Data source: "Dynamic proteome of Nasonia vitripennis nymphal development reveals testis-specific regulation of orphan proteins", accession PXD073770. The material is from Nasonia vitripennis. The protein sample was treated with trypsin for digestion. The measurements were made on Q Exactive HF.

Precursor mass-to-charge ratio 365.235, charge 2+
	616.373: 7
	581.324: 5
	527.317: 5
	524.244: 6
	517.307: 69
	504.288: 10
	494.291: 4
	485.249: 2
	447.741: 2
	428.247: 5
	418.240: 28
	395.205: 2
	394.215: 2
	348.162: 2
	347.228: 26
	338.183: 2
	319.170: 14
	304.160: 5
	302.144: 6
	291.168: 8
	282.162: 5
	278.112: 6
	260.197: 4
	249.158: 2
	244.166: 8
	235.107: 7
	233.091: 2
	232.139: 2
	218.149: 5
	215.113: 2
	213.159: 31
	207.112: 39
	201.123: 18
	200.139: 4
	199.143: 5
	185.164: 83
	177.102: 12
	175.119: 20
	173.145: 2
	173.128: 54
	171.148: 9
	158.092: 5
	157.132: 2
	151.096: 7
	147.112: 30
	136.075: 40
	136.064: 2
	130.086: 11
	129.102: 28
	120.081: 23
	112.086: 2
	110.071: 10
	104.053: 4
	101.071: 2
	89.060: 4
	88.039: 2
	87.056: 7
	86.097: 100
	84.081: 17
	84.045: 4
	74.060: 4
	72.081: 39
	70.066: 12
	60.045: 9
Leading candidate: LVVVSGR
Confidence: very strong
PTMs: none
Chemical formula: C32H60N10O9
Theoretical neutral mass: 728.4545 Da
Explained intensity: 48%
Cleavages seen: 6 of 6
From protein: Uncharacterized protein (A0A7M7H5T0)
Residues: 429-435
Protein's organism: Nasonia vitripennis
Observed mass: 728.455 Da
Fragment assignments: 60.045: Imm-S, 72.081: Imm-V, 86.097: Imm-L/I, 112.086: Imm-R-NH3, 158.092: y1-NH3, 171.148: int VV-CO, 175.119: y1, 185.164: a2, 199.143: int VV, 213.159: b2, 215.113: y2-NH3, 232.139: y2, 302.144: y3-NH3, 319.170: y3, 418.240: y4, 517.307: y5, 616.373: y6